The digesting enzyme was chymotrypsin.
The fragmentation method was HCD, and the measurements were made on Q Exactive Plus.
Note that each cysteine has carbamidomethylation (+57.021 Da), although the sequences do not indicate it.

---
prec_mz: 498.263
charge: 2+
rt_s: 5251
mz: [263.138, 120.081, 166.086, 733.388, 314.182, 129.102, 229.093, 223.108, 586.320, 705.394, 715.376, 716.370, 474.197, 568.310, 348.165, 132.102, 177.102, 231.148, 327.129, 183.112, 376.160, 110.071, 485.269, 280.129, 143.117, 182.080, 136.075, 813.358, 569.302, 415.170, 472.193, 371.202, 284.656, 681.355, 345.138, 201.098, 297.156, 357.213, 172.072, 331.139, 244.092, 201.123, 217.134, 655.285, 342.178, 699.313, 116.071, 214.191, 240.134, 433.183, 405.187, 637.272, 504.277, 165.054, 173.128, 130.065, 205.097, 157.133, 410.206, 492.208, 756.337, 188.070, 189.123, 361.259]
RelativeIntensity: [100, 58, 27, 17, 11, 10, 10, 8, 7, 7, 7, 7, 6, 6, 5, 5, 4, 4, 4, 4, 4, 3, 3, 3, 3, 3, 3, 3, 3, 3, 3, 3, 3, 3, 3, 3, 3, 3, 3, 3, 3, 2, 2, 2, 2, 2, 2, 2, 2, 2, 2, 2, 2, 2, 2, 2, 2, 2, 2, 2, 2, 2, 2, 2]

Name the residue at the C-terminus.
Phenylalanine, written F.

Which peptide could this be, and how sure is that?
KLDQTFPF
Chance of being right: 0.99
Alternative assignments: none found

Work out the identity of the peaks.
166.086 is y1, 263.138 is y2, 410.206 is y3, 357.213 is b3, 485.269 is b4, 586.320 is b5, 733.388 is b6, 568.310 is b5-H2O, 284.656 is b5-H2O++, 715.376 is b6-H2O, 214.191 is a2, 705.394 is a6, 244.092 is int(DQ), 327.129 is int(DQT-H2O), 345.138 is int(DQT), 492.208 is int(DQTF), 120.081 is imm(F)

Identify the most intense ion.
m/z 263.138 is identified as y2, representing the last 2 residues (PF), charge 1+.

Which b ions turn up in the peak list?
b3, b4, b5 and b6.

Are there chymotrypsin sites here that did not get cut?
1 missed, following L2.

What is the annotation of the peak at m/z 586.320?
m/z 586.320 = b5; the first 5 residues (KLDQT), charge 1+.